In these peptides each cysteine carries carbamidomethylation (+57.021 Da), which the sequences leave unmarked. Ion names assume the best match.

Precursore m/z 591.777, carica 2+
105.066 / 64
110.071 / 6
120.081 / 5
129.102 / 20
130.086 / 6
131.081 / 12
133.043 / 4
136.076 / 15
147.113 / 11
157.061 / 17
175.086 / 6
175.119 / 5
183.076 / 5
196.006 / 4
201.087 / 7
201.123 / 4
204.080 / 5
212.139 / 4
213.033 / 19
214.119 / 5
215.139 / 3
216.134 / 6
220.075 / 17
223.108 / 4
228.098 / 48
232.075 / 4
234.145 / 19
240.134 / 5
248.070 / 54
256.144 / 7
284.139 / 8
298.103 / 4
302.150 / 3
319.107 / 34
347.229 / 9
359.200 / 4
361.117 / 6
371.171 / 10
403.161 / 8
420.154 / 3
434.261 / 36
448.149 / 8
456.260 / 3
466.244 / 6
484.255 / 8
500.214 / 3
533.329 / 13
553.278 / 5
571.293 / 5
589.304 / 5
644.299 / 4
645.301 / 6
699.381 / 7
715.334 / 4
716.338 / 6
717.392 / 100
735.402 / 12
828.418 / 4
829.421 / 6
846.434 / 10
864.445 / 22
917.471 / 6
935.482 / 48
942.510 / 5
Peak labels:
- y1-H2O, 129.102
- y1-NH3, 130.086
- imm. C(cam), 133.043
- y1, 147.113
- internal AE-H2O, 183.076
- internal AE, 201.087
- internal SL, 201.123
- internal CA-CO, 204.080
- y2-H2O, 216.134
- a2, 220.075
- internal CA, 232.075
- y2, 234.145
- b2, 248.070
- internal W[Oxidation]V, 302.150
- b3, 319.107
- y3, 347.229
- y6-H2O(2+), 359.200
- internal CAE, 361.117
- internal AEW[Oxidation], 403.161
- a4, 420.154
- y4, 434.261
- b4, 448.149
- y5, 533.329
- y6-H2O, 717.392
- y6, 735.402
- y7-H2O, 846.434
- y7, 864.445
- y8-H2O, 917.471
- y8, 935.482
First choice: SCAEW[Oxidation]VSLSK - 90%
Calculated monoisotopic mass: 1181.5387 Da | Intensity explained: 60% | Protein match: ATP synthase peripheral stalk subunit d, mitochondrial (ATP5PD, O75947) | Measured neutral mass: 1181.539 Da

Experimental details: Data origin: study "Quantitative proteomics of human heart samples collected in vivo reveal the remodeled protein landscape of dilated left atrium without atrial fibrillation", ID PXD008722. The biological material was derived from Homo sapiens. Recorded for this sample: material: right atrium biopsy; clinical group: mitral valve regurgitation; fraction: 10. Digestion of the proteins employed trypsin. Precursors were fragmented using HCD; instrument: Q Exactive.